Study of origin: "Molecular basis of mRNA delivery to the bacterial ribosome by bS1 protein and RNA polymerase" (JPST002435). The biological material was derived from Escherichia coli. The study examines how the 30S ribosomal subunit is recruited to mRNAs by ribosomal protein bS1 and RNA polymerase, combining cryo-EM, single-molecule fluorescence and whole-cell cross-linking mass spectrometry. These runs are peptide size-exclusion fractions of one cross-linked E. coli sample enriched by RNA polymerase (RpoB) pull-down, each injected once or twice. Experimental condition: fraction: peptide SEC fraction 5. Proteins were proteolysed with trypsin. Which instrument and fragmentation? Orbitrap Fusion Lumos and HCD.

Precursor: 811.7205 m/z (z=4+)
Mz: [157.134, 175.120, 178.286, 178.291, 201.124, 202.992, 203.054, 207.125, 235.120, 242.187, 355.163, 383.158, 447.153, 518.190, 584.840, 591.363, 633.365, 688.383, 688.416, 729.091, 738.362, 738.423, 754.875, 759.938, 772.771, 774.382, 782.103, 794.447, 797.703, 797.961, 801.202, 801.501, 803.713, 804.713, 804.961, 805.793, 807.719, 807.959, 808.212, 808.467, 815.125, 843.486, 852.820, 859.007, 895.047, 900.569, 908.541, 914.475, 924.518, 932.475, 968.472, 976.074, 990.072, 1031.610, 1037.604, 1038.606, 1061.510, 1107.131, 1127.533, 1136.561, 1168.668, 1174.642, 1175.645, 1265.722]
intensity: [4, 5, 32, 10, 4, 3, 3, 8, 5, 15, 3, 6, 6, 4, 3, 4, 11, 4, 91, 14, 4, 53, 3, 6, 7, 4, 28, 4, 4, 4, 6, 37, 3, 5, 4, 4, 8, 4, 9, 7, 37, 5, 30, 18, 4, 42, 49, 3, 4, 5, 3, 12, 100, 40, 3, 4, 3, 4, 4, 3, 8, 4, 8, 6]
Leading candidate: SERIEIPVLPLRDVVVYPHMVIPLFVGR (90%)
Formula: C152H247N39O37S; Mass error: +5.0 ppm; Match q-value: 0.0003; Organism: Escherichia coli
Assigned peaks: 175.120 y1+; 207.125 internal PH-CO; 235.120 internal PH; 584.840 y10++; 591.363 y5+; 633.365 y11++; 688.416 y6+; 738.423 b19+++; 759.938 b13++; 782.103 b20+++; 801.501 y7+; 815.125 b21+++; 852.820 b22+++; 859.007 b15++; 900.569 y8+; 908.541 b16++; 924.518 b8+; 990.072 b17++; 1031.610 y9+; 1037.604 b9+; 1038.606 b18++; 1107.131 b19++; 1168.668 y10+; 1265.722 y11+